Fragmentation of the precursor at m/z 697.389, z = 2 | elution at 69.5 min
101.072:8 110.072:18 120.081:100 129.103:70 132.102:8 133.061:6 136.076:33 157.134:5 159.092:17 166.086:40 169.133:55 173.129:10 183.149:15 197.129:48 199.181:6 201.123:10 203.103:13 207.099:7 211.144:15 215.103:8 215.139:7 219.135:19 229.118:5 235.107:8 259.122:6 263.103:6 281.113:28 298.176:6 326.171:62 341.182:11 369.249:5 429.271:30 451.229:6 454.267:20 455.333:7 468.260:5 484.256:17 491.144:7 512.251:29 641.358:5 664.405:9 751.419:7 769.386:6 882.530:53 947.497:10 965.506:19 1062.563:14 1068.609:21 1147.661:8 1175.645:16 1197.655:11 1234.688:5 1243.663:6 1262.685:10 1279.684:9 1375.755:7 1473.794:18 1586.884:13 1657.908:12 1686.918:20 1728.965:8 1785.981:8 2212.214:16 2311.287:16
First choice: PVEWPDKLPLSL - near certain
Calculated monoisotopic mass: 1392.7653 Da
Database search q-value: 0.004
Taxon: Mus musculus
Precursor neutral mass: 1392.763 Da
Residues the ladder does not order: P1-V2, P5-L8
What each peak is:
326.171  b3
169.133  a2
882.530  y8
197.129  b2
429.271  y4
512.251  b4
1068.609  y9
454.267  int PDKL
219.135  y2
965.506  b8
159.092  immonium W
484.256  a4
1175.645  b10
211.144  int LP
183.149  int LP-CO
1062.563  b9
341.182  int PDK
1197.655  y10
201.123  y2-H2O
1262.685  b11
947.497  b8-H2O
664.405  int PDKLPL
1279.684  y11-NH3
132.102  y1
298.176  a3
229.118  int VE
1234.688  a11

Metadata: Derived from Mus musculus. The experiment did not involve protease digestion of the sample. Analysis was carried out on Q Exactive.